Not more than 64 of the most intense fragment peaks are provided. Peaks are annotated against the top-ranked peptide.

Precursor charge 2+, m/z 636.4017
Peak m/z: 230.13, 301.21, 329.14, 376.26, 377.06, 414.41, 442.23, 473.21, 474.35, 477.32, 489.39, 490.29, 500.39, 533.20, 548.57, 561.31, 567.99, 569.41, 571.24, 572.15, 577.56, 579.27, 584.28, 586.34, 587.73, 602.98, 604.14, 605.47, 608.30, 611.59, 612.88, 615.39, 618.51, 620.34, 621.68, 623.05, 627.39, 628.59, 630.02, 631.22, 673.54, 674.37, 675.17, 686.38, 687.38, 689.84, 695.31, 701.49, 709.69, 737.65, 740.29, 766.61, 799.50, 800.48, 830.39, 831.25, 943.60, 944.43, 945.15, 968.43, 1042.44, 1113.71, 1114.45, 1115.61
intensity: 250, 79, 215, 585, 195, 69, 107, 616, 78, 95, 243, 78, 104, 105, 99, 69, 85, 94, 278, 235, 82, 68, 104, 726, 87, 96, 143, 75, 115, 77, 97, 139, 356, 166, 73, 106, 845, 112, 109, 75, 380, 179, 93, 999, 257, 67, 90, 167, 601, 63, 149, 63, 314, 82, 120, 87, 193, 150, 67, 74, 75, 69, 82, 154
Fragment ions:
| m/z | ion |
|---|---|
| 376.26 | y1+ +K[TMT6plex] |
| 473.21 | y2+ +P |
| 586.34 | y3+ +L |
| 701.49 | y4+ +D |
| 830.39 | y5+ +E |
| 943.60 | y6+ +I |
| 329.14 | b1+ +[TMT6plex]-V |
| 442.23 | b2+ +I |
| 571.24 | b3+ +E |
| 686.38 | b4+ +D |
| 799.50 | b5+ +L |
| 569.41 | y3-NH3+ |
| 301.21 | a1+ |
| 414.41 | a2+ |
| 627.39 | prec-H2O++ |
| 474.35 | y2+ M+1 |
| 687.38 | b4+ M+1 |
| 800.48 | b5+ M+1 |
Top hit: [TMT6plex]-VIEDLPK[TMT6plex]
Assignment confidence: 99%
Next best: none in contention
Modified residues: a TMT 6/10/11-plex tag on the N-terminus and a TMT 6/10/11-plex tag on K7; Mass error: -1.1 ppm; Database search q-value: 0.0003; Source protein: TBC1 domain family member 31 (TBC1D31, Q96DN5); Location: 352-358; Species: Homo sapiens

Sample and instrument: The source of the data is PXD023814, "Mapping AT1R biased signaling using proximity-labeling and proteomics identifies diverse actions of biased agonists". The sample originates from Homo sapiens. Proteolysis was carried out with trypsin. The spectra were recorded with CID fragmentation. Fragment m/z values are accurate only to about 0.5.